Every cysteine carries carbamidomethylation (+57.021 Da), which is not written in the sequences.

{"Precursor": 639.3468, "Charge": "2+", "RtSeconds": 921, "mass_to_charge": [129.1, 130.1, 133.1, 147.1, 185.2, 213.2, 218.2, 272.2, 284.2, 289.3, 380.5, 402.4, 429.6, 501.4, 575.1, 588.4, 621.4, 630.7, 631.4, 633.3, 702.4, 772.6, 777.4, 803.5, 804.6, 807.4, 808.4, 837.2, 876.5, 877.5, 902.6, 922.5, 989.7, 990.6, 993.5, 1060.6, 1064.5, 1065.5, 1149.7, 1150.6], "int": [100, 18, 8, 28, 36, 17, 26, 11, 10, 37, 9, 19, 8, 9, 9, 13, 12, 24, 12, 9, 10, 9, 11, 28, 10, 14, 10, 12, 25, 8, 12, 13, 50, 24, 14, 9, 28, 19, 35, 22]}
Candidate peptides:
  KCSVTNSVIAAK - very strong
Modifications: only the fixed ones; Precursor mass error: -1.5 ppm; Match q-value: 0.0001; Taxon: Exaiptasia diaphana
Fragment annotation: 129.1 y1-H2O, 147.1 y1, 218.2 y2, 272.2 b2-NH3, 289.3 y3, 402.4 y4, 501.4 y5, 588.4 y6, 630.7 p-H2O(2+), 702.4 y7, 777.4 b7, 803.5 y8, 804.6 y8+i, 876.5 b8, 877.5 b8+i, 902.6 y9, 989.7 y10, 990.6 y10+i, 1060.6 b10, 1149.7 y11, 1150.6 y11+i

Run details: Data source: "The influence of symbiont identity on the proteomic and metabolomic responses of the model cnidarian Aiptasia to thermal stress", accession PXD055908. Source organism: Exaiptasia diaphana. The sample: material: host tissue fraction (symbionts removed). For digestion, trypsin was used. Peptides were fragmented with HCD and the spectra were recorded on Orbitrap Fusion Lumos. Low-resolution MS/MS; allow 0.5 m/z on fragment masses.